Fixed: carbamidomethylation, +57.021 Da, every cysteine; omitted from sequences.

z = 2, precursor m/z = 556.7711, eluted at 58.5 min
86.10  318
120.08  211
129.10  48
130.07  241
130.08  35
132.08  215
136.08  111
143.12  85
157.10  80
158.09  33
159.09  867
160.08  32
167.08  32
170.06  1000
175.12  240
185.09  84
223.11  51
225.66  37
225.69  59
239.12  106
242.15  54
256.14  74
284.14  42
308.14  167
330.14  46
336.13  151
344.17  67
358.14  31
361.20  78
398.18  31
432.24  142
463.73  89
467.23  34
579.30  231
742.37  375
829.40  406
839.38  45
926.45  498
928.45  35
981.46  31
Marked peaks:
175.12 → y1
361.20 → y2
432.24 → y3
579.30 → y4
742.37 → y5
829.40 → y6
926.45 → y7
463.73 → y7++
284.14 → b2
158.09 → y1-NH3
344.17 → y2-NH3
256.14 → a2
157.10 → internal-PS-CO
167.08 → internal-PS-H2O
185.09 → internal-PS
120.08 → immonium F
136.08 → immonium Y
159.09 → immonium W
Call: WPSYFAWR (prob. 99%)
PTMs: none
Molecular formula: C57H69N13O11
Monoisotopic mass: 1111.5240 Da
Intensity explained: 56%
Bonds covered: 7 of 7
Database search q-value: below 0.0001
Precursor neutral mass: 1111.528 Da
Order not shown by the fragments: none

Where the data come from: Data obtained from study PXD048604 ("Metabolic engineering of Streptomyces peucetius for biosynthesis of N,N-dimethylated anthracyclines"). The sample originates from Streptomyces peucetius subsp. caesius. The digestion used trypsin. Which instrument and fragmentation? Q Exactive HF and HCD.